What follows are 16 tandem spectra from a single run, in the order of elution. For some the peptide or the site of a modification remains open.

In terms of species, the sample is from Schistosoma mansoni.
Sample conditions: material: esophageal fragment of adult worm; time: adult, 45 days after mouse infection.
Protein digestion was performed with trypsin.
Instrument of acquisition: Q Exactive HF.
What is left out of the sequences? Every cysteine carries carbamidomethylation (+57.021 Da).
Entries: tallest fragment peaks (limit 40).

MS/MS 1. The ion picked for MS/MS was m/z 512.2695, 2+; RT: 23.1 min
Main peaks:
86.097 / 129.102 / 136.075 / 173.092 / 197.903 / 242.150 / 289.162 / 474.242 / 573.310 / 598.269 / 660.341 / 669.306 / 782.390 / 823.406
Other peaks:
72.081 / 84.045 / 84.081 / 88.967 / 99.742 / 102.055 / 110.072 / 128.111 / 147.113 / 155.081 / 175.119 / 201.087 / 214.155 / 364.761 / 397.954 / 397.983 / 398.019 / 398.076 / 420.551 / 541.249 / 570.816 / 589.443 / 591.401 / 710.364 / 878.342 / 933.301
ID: AGILAGHDNR
How sure: firm, 99%
Alternatives: none in contention
Formula: C42H70N16O14; Matched intensity: 45%; Bond coverage: 6 of 9; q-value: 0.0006
Peak identities:
imm(L/I) 86.097
y6 669.306
y5 598.269
y7 782.390
y2 289.162
b3 242.150
y1 175.119
imm(H) 110.072
y4 541.249
a3 214.155

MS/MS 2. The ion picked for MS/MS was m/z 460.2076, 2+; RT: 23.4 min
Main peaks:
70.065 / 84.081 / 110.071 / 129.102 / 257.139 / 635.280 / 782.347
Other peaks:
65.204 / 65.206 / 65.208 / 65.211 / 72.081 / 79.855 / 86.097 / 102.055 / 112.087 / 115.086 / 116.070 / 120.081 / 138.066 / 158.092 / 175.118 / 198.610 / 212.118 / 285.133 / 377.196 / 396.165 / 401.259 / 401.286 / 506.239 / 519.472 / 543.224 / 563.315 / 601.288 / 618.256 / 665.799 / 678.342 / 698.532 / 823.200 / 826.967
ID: HFEEAMR
How sure: firm, 99%
Alternatives: none in contention
Formula: C39H58N12O12S; Matched intensity: 66%; Bond coverage: 5 of 6; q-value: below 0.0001
Peak identities:
imm(H) 110.071
y6 782.347
y5 635.280
a2 257.139
b2 285.133
y1 175.118
y4 506.239
y3 377.196
y5-NH3 618.256
imm(F) 120.081
y1-NH3 158.092
b3-H2O 396.165
imm(R-NH3) 112.087
imm(E) 102.055
b4 543.224

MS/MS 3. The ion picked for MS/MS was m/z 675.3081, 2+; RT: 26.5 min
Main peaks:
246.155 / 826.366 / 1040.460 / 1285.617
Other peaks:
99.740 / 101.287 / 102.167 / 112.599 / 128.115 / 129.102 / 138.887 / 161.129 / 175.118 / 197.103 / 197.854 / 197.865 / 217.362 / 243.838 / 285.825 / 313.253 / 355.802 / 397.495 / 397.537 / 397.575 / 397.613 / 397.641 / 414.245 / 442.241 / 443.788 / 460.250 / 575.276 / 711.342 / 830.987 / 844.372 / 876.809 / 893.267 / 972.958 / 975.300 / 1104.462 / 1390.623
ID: GRLDM[+15.9949]ADDVDAR
How sure: good, 90%
Alternatives: none in contention
Formula: C52H88N18O22S; Matched intensity: 67%; Bond coverage: 5 of 11; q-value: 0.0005
Peak identities:
b10-CH4SO 1040.460
y2 246.155
b8-CH4SO 826.366
b4 442.241
b10 1104.462
y1 175.118
b7-CH4SO 711.342
y4 460.250
y8-CH4SO 844.372
y5 575.276
b2-NH3 197.103
a4 414.245

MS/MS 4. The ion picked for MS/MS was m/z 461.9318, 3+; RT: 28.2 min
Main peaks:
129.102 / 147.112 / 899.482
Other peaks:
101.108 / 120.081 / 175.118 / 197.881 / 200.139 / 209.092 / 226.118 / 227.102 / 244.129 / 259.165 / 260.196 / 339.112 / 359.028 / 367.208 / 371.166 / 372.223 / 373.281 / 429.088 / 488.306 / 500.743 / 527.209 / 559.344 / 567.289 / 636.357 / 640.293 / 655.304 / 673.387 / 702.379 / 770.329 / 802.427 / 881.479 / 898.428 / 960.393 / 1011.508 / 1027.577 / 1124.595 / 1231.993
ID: IKDKPENADLLK
How sure: firm, 99%
Alternatives: none in contention
Formula: C61H106N16O20; Matched intensity: 70%; Bond coverage: 9 of 11; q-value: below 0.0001
Peak identities:
y1-H2O 129.102
y8 899.482
y1 147.112
b9 1011.508
b10 1124.595
y6 673.387
int. PENADL 640.293
y3 373.281
int. PENAD 527.209
y2 260.196
y9 1027.577
int. KDK 372.223
y7 802.427
y5 559.344
y4 488.306
y8-H2O 881.479
imm(K) 101.108

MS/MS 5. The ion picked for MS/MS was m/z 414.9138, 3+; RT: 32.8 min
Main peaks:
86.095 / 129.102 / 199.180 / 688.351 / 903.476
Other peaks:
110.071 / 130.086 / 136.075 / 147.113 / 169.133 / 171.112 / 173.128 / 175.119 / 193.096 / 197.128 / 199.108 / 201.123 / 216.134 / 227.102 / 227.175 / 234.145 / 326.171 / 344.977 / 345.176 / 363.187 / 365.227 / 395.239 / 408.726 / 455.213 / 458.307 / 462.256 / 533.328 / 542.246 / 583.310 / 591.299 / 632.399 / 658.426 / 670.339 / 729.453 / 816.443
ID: ILLSKPEVESK
How sure: firm, 99%
Alternatives: none in contention
Formula: C56H99N13O18; Matched intensity: 88%; Bond coverage: 9 of 10; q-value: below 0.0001
Peak identities:
imm(L/I) 86.095
y6 688.351
y1-H2O 129.102
a2 199.180
y8 903.476
y2-H2O 216.134
y2 234.145
int. PEVE 455.213
b2 227.175
y7 816.443
int. PEV 326.171
y4 462.256
y1 147.113
int. PE 227.102
y6-H2O 670.339
y1-NH3 130.086
int. LS-CO 173.128
y3-H2O 345.176
y3 363.187
int. LS 201.123
y5 591.299
int. PE-CO 199.108
int. PEVES 542.246
y7++ 408.726

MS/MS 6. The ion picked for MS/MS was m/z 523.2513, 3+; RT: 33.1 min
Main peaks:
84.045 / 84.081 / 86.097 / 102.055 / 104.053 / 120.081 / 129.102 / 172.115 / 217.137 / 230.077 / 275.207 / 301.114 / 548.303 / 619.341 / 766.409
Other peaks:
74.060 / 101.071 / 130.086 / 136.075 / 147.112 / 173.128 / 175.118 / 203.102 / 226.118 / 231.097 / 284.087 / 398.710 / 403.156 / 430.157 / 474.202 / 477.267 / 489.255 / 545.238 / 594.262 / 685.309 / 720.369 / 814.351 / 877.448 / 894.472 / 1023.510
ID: MINDAEQFAASDKK
How sure: firm, 99%
Alternatives: none in contention
Formula: C66H106N18O24S; Matched intensity: 80%; Bond coverage: 9 of 13; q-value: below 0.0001
Peak identities:
a2 217.137
imm(F) 120.081
y6 619.341
imm(M) 104.053
y1-H2O 129.102
imm(L/I) 86.097
y7 766.409
y5 548.303
imm(E-H2O) 84.045
y2 275.207
imm(K-NH3) 84.081
int. ND 230.077
imm(E) 102.055
int. NDA 301.114
imm(Q) 101.071
y4 477.267
y8-NH3 877.448
y8 894.472
y1 147.112
int. NDAE 430.157
y1++ 74.060
y9 1023.510
b4 474.202
y1-NH3 130.086
b5 545.238

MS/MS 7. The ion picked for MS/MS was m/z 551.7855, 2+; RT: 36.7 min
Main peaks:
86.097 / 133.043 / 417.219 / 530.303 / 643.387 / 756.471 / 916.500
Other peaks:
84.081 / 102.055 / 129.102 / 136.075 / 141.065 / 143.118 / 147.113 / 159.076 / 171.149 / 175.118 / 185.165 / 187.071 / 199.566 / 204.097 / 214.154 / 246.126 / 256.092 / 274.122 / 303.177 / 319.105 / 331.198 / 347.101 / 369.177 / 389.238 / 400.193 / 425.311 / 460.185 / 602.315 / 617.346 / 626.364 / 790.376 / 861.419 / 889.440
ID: GECILINQR
How sure: firm, 99%
Alternatives: none in contention
Formula: C45H79N15O15S; Matched intensity: 72%; Bond coverage: 7 of 8; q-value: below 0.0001
Peak identities:
y5 643.387
y4 530.303
y6 756.471
imm(L/I) 86.097
imm(C(cam)) 133.043
y7 916.500
y3 417.219
b3 347.101
int. CI-CO 246.126
a2 159.076
b2 187.071
y1 175.118
int. CI 274.122
y3-NH3 400.193
b4 460.185
y5-NH3 626.364
imm(E) 102.055
a3 319.105
y2 303.177
Looks chimeric with: VIVGMAAESPK/2 at m/z 551.30, with y1 147.113, y3 331.198, y6 602.315, y8 790.376, y9 889.440

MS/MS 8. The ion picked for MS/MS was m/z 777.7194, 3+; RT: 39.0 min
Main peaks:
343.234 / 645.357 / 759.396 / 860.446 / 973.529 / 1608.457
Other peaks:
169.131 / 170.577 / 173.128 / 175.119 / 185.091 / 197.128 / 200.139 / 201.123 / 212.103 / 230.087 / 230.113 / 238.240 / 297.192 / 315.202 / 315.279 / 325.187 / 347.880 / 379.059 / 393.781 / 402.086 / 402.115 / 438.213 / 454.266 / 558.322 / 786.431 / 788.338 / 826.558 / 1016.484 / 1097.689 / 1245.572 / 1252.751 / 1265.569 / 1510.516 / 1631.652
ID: AASLSDKLDDNNNLTNSSQPVK
How sure: good, 90%
Alternatives: none in contention
Formula: C95H159N29O39; Matched intensity: 73%; Bond coverage: 9 of 21; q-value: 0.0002
Peak identities:
y8 860.446
y3 343.234
y7 759.396
y9 973.529
y6 645.357
int. SL-CO 173.128
b10 1016.484
b3-H2O 212.103
b3 230.113
b8 786.431
int. PV-CO 169.131
y5 558.322
y4-NH3 454.266
int. PV 197.128
b4-H2O 325.187
int. SL 201.123

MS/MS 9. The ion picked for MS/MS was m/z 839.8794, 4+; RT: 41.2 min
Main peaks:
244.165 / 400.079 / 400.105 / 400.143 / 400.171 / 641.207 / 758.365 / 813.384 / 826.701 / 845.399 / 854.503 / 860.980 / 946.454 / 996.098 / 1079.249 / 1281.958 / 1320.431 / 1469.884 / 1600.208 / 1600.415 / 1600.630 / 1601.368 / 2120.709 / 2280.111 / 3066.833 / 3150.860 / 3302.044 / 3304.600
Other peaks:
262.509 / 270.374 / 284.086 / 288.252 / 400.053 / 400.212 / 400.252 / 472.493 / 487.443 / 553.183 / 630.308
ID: DENEKPVCTEYKDEGISSVETTSQEDAAPK
How sure: tentative, 60%
Alternatives: none in contention
Peak identities:
y2 244.165
y8 845.399
y9 946.454
y7 758.365
y6 630.308

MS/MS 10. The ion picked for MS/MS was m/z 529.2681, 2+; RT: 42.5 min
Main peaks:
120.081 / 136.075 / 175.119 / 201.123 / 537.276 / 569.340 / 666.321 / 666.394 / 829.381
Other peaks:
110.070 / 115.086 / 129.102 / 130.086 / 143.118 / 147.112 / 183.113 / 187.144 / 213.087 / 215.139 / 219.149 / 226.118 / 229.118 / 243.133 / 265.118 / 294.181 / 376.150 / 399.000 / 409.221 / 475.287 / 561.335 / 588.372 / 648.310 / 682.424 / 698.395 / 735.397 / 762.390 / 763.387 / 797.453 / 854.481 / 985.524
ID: EFDPPVPTR
How sure: good, 90%
Alternatives: none in contention
Formula: C48H72N12O15; Matched intensity: 19%; Bond coverage: 3 of 8; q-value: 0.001
Peak identities:
y5 569.340
imm(F) 120.081
y6 666.394
y1 175.119
Looks chimeric with: DLYEQYAR/2 at m/z 529.25, with b2 229.118, y3 409.221, y4 537.276, y5 666.321, y6 829.381

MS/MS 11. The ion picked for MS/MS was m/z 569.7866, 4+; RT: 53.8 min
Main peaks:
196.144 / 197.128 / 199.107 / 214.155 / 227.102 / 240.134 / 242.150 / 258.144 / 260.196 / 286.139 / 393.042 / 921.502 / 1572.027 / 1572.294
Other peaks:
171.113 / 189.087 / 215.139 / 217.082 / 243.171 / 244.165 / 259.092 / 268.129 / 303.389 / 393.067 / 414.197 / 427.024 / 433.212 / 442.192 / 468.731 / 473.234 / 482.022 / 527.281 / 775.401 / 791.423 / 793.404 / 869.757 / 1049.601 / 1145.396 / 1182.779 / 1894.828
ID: DGLQLPESEEEKKQFEELK
How sure: good, 90%
Alternatives: none in contention
Formula: C99H158N24O37; Matched intensity: 25%; Bond coverage: 7 of 18; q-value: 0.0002
Peak identities:
y2 260.196
b3 286.139
y7 921.502
a3 258.144
y8 1049.601
y6 793.404
y6-H2O 775.401
b5 527.281
b3-H2O 268.129
y2-NH3 243.171
b4 414.197

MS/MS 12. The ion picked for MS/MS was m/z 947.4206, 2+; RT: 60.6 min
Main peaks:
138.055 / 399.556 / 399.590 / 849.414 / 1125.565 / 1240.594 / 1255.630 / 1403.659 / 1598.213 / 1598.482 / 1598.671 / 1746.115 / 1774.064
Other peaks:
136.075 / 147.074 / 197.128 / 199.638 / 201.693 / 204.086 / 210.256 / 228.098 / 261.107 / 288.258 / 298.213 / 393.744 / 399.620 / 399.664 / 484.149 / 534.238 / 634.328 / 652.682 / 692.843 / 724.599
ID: ASSMNYDYLTNCLVDK
How sure: good, 90%
Alternatives: none in contention
Formula: C80H124N20O29S2; Matched intensity: 21%; Bond coverage: 5 of 15; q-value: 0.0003
Peak identities:
y10 1240.594
y11 1403.659
y7 849.414
y9 1125.565
imm(Y) 136.075
y5 634.328
b3-H2O 228.098

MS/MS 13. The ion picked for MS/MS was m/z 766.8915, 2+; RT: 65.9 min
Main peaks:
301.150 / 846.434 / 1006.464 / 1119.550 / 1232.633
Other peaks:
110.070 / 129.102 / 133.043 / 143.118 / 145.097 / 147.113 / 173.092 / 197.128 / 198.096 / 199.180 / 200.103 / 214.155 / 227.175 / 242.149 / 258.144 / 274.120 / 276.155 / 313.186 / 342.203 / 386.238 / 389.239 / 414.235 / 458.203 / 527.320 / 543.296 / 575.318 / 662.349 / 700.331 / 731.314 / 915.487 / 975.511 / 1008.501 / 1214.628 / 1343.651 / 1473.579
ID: TAQLLCPSSWIEK
How sure: firm, 99%
Alternatives: none in contention
Formula: C68H109N17O21S; Matched intensity: 85%; Bond coverage: 10 of 12; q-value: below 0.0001
Peak identities:
y7 846.434
y8 1006.464
b3 301.150
y9 1119.550
y10 1232.633
b2 173.092
y10-H2O 1214.628
b4 414.235
y5 662.349
a2 145.097
y4 575.318
y3 389.239
int. QL-CO 214.155
int. QL 242.149
y2 276.155
int. AQ 200.103
int. LL-CO 199.180
y2-H2O 258.144
y1-H2O 129.102
imm(C(cam)) 133.043
int. AQL 313.186
b5 527.320
a4 386.238
int. LL 227.175
int. LCPS 458.203
y1 147.113
int. LC 274.120
int. PSSWIE 700.331

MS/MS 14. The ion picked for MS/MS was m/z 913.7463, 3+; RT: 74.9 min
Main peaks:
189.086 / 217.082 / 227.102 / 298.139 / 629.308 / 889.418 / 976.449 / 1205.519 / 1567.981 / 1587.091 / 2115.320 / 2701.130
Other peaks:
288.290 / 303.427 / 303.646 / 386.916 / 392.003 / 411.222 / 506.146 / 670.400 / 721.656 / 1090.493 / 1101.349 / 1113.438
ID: SEIPEALLDSNSFMDNSPYYYQR
How sure: good, 90%
Alternatives: none in contention
Formula: C121H175N29O42S; Matched intensity: 56%; Bond coverage: 6 of 22; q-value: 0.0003
Peak identities:
y6 889.418
b2 217.082
y9 1205.519
int. PEA 298.139
y4 629.308
y7 976.449
int. PE 227.102
a2 189.086
y8 1090.493
int. IPEA 411.222

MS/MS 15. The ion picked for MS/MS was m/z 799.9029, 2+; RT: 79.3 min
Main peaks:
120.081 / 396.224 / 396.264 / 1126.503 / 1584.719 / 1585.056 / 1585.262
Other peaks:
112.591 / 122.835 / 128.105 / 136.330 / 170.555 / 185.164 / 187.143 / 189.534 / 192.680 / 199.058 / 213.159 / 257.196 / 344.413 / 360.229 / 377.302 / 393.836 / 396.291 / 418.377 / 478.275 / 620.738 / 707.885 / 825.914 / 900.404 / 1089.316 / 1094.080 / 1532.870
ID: IVFLPECFDFVGR
How sure: good, 90%
Alternatives: none in contention
Formula: C76H111N17O19S; Matched intensity: 31%; Bond coverage: 5 of 12; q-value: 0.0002
Peak identities:
y9 1126.503
imm(F) 120.081
y7 900.404
b3 360.229
b2 213.159
y4 478.275
a2 185.164

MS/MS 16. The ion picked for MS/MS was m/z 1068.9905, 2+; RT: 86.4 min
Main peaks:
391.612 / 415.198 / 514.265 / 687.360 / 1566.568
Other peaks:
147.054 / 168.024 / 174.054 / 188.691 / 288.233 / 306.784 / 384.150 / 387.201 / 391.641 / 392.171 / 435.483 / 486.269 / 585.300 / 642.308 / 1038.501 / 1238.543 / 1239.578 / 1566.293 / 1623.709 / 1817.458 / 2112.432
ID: [-17.0265]-QGVFVAGDAASYWDPVVGCR
How sure: good, 90%
Alternatives: none in contention
Formula: C96H137N25O29S; Matched intensity: 48%; Bond coverage: 5 of 19; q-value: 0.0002
Peak identities:
y6 687.360
b5 514.265
b4 415.198
y15 1623.709
a4 387.201
a5 486.269
y3 392.171
b6 585.300